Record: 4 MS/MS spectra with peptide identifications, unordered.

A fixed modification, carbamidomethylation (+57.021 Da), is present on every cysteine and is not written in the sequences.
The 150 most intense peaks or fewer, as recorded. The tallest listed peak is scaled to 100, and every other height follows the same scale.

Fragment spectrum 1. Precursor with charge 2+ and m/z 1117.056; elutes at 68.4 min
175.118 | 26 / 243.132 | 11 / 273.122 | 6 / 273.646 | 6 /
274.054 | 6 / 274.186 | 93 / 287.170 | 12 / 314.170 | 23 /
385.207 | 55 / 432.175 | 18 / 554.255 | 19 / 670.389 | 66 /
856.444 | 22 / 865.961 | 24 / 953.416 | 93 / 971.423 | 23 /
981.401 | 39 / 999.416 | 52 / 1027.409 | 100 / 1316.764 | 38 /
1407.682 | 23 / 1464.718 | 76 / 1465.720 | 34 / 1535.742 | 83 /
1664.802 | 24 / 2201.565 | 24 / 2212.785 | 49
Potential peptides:
1. EIAALEAAGGEAFFGEPALDVR (prob. 90%)
PTMs: none; Bonds covered: 10 of 21
Fragment assignments:
* 175.118 = y1
* 243.132 = b2
* 274.186 = y2
* 314.170 = b3
* 385.207 = b4
* 670.389 = y6
* 856.444 = y8
* 1407.682 = y13
* 1464.718 = y14
* 1465.720 = y14+i
* 1535.742 = y15

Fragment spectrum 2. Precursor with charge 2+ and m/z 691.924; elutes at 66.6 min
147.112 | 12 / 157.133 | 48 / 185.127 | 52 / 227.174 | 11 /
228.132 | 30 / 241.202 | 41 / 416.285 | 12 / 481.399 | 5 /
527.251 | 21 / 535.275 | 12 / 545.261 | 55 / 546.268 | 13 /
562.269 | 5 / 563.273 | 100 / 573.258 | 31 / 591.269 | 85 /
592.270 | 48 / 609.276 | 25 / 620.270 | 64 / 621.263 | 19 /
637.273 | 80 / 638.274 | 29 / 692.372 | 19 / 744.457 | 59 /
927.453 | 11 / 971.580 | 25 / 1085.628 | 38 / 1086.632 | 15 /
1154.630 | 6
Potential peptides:
1. ALLNNLTNLGLVK (prob. 99%)
PTMs: none; Bonds covered: 6 of 12
Fragment assignments:
* 147.112 = y1
* 157.133 = a2
* 185.127 = b2
* 416.285 = y4
* 744.457 = y7
* 971.580 = y9
* 1085.628 = y10
* 1086.632 = y10+i

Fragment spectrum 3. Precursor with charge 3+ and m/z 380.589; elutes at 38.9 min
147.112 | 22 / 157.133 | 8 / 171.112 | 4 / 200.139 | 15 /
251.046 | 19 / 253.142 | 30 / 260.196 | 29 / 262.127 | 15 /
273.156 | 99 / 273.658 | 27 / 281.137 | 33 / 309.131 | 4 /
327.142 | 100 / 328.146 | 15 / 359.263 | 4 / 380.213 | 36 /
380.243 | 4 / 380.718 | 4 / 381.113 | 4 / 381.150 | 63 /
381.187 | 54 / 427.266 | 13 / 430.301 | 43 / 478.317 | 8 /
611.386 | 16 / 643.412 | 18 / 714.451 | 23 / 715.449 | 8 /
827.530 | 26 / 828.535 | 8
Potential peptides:
1. LAKLAGGVAVLK (prob. 99%)
PTMs: none; Bonds covered: 9 of 11
Fragment assignments:
* 147.112 = y1
* 157.133 = a2
* 260.196 = y2
* 359.263 = y3
* 430.301 = y4
* 478.317 = y10^2
* 611.386 = b7
* 643.412 = y7
* 714.451 = y8
* 715.449 = y8+i
* 827.530 = y9
* 828.535 = y9+i

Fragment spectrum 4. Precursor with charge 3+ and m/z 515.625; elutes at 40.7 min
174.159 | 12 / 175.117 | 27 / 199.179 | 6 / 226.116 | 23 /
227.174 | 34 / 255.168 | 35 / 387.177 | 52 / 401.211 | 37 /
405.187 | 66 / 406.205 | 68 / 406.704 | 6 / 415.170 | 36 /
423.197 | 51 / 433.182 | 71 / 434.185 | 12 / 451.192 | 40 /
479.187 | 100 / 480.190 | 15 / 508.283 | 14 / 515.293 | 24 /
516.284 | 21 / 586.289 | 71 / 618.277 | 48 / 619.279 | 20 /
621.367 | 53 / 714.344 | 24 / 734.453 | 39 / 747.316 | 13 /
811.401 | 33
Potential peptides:
1. ISHLGLLPQGQPER (prob. 99%)
PTMs: none; Bonds covered: 7 of 13
Fragment assignments:
* 175.117 = y1
* 401.211 = y3
* 406.205 = y7^2
* 406.704 = y7^2+i
* 508.283 = b5
* 586.289 = y5
* 621.367 = b6
* 714.344 = y6
* 734.453 = b7
* 811.401 = y7

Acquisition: Digestion was done with trypsin. Mass spectrometer used: Q Exactive.